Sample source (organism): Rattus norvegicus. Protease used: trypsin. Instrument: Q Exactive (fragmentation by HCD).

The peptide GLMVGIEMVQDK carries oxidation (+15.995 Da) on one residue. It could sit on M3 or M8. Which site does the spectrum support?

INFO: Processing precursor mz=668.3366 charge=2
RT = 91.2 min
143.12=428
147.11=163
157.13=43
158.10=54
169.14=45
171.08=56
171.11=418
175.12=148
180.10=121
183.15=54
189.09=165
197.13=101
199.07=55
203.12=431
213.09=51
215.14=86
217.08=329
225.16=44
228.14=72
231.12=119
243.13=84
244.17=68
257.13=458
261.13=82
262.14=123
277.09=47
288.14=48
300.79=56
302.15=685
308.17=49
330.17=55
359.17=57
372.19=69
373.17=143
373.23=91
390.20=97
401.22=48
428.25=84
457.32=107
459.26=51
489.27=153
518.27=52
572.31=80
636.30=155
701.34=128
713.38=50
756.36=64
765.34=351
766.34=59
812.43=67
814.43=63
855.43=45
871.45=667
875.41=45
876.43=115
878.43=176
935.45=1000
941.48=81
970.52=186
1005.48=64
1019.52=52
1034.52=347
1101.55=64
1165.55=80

The site is M8, that is, GLMVGIEM(+15.99)VQDK. Modification at M8 explains b3 at 302.15, y6 at 765.34 and y8 at 935.45; modification at M3 does not.

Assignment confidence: 0.99
Ions assigned: 147.11: y1 +K; 262.14: y2 +D; 390.20: y3 +Q; 489.27: y4 +V; 636.30: y5 +M(+15.99); 765.34: y6 +E; 878.43: y7 +I; 935.45: y8 +G; 1034.52: y9 +V; 1165.55: y10 +M; 171.11: b2 +GL; 302.15: b3 +M; 401.22: b4 +V; 372.19: y3-H2O; 373.17: y3-NH3; 701.34: y6-CH4SO; 814.43: y7-CH4SO; 871.45: y8-CH4SO; 970.52: y9-CH4SO; 1101.55: y10-CH4SO; 143.12: a2; 373.23: a4; 203.12: internal MV-CO; 215.14: internal IE-CO; 228.14: internal VQ; 231.12: internal MV; 243.13: internal IE; 277.09: internal EM(+15.99); 288.14: internal MVG